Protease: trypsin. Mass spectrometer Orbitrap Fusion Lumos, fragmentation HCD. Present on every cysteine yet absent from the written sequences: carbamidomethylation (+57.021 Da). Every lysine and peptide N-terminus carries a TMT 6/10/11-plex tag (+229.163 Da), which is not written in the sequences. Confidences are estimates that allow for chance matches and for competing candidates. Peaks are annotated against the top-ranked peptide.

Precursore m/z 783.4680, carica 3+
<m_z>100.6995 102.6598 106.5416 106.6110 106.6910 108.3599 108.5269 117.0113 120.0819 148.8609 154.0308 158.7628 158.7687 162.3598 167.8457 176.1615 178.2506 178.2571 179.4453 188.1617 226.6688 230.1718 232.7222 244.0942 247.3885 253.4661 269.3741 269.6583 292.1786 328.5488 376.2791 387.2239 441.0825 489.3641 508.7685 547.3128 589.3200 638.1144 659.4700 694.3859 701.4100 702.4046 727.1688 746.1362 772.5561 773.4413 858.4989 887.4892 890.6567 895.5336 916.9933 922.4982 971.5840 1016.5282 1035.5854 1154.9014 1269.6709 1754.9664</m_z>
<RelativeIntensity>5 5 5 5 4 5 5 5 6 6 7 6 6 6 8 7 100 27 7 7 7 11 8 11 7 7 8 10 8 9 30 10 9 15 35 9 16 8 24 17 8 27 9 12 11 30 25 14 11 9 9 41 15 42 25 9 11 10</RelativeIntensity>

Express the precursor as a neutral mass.
The expression (m/z − 1.00728) × 3 evaluates to 2347.382 Da.

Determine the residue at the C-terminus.
K (lysine).

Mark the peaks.
y(1) at 376.2791; y(2) at 489.3641; y(4) at 659.4700; y(5) at 772.5561; b(3) at 547.3128; b(4) at 694.3859; b(6) at 922.4982; b(7) at 1035.5854; b(6)-CH4SO at 858.4989; b(7)-CH4SO at 971.5840; Imm-F at 120.0819; whole tag at 230.1718

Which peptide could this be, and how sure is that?
GM[+15.9949]LFLDLIQEGNLGLIK
Match confidence: 0.99
Could also be: -

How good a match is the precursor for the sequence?
The calculated m/z equals 783.4603; accordingly, the error equals +9.8 ppm.